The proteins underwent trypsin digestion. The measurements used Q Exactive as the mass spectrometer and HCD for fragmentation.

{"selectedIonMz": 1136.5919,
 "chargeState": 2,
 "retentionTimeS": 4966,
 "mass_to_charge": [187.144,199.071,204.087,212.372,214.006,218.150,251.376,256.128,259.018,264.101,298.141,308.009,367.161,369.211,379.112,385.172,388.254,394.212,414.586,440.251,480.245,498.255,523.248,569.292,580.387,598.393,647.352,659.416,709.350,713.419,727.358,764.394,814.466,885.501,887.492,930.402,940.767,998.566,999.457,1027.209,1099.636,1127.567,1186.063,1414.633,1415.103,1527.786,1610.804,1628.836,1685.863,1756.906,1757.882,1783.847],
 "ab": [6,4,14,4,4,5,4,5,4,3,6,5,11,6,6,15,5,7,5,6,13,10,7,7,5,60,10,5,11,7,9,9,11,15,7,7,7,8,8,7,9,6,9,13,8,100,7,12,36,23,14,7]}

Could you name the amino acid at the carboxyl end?
Lysine, symbol K.

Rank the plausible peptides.
ESVSLAGTPSDETLATDPLGLAK (confident)

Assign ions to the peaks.
  1527.786 y15
  598.393 y6
  1685.863 y17
  1756.906 y18
  885.501 y9
  385.172 b4-H2O
  1628.836 y16
  814.466 y8
  498.255 b5-H2O
  764.394 y15^2+
  727.358 b8-H2O
  1099.636 y11
  569.292 b6-H2O
  713.419 y7
  298.141 b3-H2O
  1127.567 precursor-H2O^2+
  256.128 int GTP
  218.150 y2
  388.254 y4
  199.071 b2-H2O

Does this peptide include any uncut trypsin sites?
None were missed.